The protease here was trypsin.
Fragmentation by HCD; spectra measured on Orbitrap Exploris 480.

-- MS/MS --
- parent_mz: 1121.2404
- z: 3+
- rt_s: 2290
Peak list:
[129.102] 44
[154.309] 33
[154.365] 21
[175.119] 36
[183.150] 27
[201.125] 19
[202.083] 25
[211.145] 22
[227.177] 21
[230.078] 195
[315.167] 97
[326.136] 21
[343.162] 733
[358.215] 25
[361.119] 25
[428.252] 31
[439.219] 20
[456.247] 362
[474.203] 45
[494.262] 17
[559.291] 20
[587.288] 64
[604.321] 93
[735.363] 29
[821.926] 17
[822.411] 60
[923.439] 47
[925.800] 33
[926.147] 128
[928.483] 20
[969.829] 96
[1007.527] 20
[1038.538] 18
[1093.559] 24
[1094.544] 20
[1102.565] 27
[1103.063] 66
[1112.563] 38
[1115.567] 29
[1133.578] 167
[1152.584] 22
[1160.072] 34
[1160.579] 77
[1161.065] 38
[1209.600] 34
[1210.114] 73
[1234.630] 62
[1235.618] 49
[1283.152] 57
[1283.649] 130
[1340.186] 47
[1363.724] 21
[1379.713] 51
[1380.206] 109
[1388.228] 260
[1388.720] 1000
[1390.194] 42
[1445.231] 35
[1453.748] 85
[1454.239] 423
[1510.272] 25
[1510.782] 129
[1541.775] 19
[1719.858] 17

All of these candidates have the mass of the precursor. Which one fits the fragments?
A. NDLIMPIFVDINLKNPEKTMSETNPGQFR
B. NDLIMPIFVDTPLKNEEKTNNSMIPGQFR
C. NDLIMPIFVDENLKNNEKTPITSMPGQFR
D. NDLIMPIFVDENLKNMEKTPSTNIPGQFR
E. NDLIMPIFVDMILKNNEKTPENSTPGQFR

Result: C, NDLIMPIFVDENLKNNEKTPITSMPGQFR.

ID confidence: 0.99
Peak assignments: {"y1 +R": 175.119, "y5": 604.321, "y6 +M": 735.363, "y8 +TS": 923.439, "y10 +PI": 1133.578, "y11 +T": 1234.630, "y15": 1719.858, "y19++": 1102.565, "y20++ +D": 1160.072, "y21++ +V": 1209.600, "y22++ +F": 1283.152, "y24++ +PI": 1388.228, "y25++ +M": 1453.748, "y26++ +I": 1510.272, "b2 +ND": 230.078, "b3 +L": 343.162, "b4 +I": 456.247, "b5 +M": 587.288, "b14++": 821.926, "b24++": 1379.713, "y19-H2O++": 1093.559, "y25-NH3++": 1445.231, "b3-NH3": 326.136, "b4-NH3": 439.219, "a2": 202.083, "a3": 315.167, "a4": 428.252, "a5": 559.291, "precursor-NH3+++": 1115.567, "internal PI-CO": 183.150, "internal PI": 211.145, "internal LI": 227.177, "internal LIM": 358.215, "y19++ isotope": 1103.063, "y20++ isotope": 1160.579, "y22++ isotope": 1283.649, "b24++ isotope": 1380.206}